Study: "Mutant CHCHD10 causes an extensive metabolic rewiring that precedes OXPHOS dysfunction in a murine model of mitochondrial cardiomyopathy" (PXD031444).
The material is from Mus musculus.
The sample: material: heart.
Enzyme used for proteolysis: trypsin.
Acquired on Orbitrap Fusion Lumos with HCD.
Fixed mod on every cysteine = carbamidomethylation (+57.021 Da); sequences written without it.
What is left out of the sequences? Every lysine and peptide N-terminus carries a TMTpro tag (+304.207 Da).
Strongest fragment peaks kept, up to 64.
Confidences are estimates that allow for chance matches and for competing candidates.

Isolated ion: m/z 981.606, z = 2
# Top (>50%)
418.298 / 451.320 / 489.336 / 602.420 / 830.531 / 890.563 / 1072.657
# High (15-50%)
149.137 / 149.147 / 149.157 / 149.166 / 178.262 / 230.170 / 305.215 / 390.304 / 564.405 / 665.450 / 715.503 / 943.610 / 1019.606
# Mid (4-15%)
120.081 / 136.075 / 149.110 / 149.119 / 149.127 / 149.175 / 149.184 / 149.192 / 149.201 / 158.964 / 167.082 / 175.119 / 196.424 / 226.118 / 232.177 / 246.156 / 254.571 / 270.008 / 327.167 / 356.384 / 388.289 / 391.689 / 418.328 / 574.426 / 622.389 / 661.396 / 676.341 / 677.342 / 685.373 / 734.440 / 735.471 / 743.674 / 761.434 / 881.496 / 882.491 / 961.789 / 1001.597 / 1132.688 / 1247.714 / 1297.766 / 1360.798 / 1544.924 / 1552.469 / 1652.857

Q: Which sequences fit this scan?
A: IAILDIEPQTLK
Estimated confidence: fairly high
Competing matches: none close

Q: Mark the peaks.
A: [(830.531, "b5"), (890.563, "y5"), (418.298, "b1"), (489.336, "b2"), (602.420, "b3"), (451.320, "y1"), (1072.657, "b7"), (390.304, "a1"), (305.215, "intact tag"), (665.450, "y3"), (715.503, "b4"), (564.405, "y2"), (943.610, "b6"), (1019.606, "y6"), (1132.688, "y7"), (1360.798, "y9"), (574.426, "a3"), (1247.714, "y8"), (226.118, "internal PQ"), (1544.924, "y11"), (1001.597, "y6-H2O"), (1297.766, "b9"), (327.167, "internal PQT")]

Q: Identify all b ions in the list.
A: b1, b2, b3, b4, b5, b6, b7 and b9.

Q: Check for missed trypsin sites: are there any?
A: There are none.

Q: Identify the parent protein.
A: 55 kDa erythrocyte membrane protein (Mpp1, P70290), residues 375 to 386.

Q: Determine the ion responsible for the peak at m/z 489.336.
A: The ion b2 gives the peak at m/z 489.336; it corresponds to the first 2 residues (IA), charge 1+.